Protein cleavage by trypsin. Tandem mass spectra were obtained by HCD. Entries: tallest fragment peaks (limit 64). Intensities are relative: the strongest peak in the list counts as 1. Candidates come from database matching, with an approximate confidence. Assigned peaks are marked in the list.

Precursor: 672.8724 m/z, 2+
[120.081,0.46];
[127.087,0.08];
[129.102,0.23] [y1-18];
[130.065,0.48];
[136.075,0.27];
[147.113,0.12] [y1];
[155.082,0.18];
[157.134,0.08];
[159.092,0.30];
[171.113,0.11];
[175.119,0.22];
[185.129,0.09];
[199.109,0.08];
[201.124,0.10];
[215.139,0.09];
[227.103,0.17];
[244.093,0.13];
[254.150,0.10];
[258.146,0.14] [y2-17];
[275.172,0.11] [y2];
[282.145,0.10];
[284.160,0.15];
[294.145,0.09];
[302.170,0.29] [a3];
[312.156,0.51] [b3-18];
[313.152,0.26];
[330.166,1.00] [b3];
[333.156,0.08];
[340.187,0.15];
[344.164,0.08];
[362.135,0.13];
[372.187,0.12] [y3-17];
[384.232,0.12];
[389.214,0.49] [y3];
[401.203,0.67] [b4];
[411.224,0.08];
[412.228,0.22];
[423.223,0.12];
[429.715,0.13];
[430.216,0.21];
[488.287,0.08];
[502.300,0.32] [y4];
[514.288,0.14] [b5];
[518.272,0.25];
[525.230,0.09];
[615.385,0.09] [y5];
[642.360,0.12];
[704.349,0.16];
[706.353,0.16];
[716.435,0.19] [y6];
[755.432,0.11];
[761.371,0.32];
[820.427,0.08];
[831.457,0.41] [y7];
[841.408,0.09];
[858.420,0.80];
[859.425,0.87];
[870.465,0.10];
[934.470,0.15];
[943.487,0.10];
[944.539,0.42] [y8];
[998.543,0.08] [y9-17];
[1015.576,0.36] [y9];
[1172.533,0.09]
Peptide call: (+27.99)-TSIALDTIINQK
Reliability: strong
PTMs: formylation on the N-terminus | Formula: C58H101N15O21 | Calculated mass: 1343.7296 Da | Precursor mass error: +0.4 ppm | Intensity explained: 40% | Bond coverage: 9 of 11 | Protein: ATP synthase subunit alpha (atpA, A0A6B7IHV9) | Location: 175-186 | Neutral mass: 1343.730 Da